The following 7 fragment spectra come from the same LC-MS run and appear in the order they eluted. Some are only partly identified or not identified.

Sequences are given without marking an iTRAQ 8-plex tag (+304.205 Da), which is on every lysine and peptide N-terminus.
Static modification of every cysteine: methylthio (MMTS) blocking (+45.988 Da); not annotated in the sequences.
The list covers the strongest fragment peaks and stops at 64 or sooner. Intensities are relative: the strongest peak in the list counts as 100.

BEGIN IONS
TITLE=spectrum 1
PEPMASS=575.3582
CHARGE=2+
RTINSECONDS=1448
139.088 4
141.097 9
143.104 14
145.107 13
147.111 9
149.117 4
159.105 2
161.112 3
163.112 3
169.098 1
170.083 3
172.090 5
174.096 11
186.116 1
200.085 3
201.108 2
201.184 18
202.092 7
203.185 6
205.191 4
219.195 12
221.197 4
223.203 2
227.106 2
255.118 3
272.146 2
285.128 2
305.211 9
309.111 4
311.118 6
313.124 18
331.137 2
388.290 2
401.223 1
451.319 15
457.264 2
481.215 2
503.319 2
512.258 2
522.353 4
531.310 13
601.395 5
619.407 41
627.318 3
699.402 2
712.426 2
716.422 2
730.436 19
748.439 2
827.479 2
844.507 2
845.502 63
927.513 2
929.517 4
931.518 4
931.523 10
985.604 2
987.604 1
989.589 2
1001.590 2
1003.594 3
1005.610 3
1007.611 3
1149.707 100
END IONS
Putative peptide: unknown
Precursor neutral mass: 1148.702 Da

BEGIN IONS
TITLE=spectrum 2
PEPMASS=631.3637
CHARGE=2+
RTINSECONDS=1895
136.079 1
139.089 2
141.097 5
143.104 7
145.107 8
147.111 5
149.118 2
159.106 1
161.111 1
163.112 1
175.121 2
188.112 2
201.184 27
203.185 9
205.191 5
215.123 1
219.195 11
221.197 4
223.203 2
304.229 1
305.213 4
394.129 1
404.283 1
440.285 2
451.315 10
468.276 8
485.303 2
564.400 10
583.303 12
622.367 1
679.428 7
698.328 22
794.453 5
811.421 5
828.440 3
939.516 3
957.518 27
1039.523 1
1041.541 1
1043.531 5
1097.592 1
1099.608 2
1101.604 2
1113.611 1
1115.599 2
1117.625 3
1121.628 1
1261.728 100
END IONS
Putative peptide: unassigned
Precursor neutral mass: 1260.713 Da

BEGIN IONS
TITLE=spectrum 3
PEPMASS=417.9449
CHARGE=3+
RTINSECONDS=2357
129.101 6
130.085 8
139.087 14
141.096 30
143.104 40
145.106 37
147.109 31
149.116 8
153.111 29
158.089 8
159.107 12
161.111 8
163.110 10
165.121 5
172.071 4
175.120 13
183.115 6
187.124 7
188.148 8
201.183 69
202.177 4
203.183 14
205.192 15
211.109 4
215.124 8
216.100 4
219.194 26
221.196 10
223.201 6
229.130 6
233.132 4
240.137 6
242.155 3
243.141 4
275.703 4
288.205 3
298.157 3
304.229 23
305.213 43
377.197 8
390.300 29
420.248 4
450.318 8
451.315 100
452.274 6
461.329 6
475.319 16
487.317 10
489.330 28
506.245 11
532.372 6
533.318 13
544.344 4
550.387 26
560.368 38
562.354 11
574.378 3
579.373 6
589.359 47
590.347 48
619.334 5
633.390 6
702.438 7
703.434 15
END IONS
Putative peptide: no confident match
Precursor neutral mass: 1250.813 Da

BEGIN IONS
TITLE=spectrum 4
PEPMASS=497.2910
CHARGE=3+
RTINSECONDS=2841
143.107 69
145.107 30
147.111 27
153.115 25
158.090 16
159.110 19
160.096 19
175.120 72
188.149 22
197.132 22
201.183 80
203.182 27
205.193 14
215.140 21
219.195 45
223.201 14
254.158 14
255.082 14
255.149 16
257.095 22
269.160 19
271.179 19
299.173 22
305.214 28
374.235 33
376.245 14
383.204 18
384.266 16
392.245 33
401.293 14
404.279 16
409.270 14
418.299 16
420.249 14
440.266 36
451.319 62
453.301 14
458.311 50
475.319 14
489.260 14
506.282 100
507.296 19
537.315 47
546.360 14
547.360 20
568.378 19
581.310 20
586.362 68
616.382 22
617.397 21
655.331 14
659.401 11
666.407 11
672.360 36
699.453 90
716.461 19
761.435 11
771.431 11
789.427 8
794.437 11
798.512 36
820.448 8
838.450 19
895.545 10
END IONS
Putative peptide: unassigned
Precursor neutral mass: 1488.851 Da

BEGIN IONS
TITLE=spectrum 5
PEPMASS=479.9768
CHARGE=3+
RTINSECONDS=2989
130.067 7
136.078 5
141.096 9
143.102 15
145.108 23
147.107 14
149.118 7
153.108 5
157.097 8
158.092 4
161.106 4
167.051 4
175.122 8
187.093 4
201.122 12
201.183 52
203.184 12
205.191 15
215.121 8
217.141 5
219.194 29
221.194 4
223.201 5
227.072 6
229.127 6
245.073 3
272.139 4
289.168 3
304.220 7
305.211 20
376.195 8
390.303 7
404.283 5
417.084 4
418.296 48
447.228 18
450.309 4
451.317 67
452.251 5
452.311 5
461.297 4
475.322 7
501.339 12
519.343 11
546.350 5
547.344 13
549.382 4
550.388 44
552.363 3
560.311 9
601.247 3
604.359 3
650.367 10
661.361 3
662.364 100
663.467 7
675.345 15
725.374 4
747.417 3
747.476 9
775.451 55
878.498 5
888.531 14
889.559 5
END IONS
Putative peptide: no confident match
Precursor neutral mass: 1436.909 Da
A peptide near this m/z would explain some peaks: LTMLDIASNR/3 at m/z 479.94, with y3 376.20, y4 447.23, b2 519.34, y5 560.31, y6 675.35, b5 878.50

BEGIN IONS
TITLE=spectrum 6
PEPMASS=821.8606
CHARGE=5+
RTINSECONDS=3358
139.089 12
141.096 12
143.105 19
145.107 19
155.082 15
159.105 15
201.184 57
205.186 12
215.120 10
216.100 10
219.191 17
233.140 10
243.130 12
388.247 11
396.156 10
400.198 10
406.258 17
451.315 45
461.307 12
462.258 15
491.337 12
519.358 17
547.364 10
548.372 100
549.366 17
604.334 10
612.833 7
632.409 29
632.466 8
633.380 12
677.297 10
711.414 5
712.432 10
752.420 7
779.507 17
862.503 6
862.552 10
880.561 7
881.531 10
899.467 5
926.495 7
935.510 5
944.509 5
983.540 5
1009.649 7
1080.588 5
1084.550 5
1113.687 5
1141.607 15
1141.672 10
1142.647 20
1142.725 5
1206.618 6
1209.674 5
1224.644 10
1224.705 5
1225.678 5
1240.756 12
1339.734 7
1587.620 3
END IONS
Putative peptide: none found
Precursor neutral mass: 4104.267 Da

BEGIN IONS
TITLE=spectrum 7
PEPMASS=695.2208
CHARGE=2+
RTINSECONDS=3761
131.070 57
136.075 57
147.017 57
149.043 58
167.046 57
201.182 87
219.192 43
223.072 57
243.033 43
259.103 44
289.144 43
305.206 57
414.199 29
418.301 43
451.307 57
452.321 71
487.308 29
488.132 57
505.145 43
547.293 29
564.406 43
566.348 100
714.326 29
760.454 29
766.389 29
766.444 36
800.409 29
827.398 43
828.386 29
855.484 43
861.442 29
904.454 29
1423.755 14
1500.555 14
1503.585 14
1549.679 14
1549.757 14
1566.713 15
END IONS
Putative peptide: no reliable match
Precursor neutral mass: 1388.427 Da

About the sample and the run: Derived from Homo sapiens. The study examines how the proteome of the human lung adenocarcinoma cell line Calu-3 changes on SARS-CoV-2 infection. Infection was done with and without calpeptin, a cysteine protease inhibitor that acts on the viral protease Mpro and on host cathepsin L and calpain. Each sample was fractionated, apparently by cation exchange, and the fractions were analysed by LC-MS/MS. Cell lysate proteins digested and fractionated (apparently cation exchange, CEX fractions); 85 min LC gradient on a TripleTOF 5600. The sample: strain: Calu-3; material: cells. Digestion enzyme: trypsin. What were the spectra measured on? TripleTOF 5600.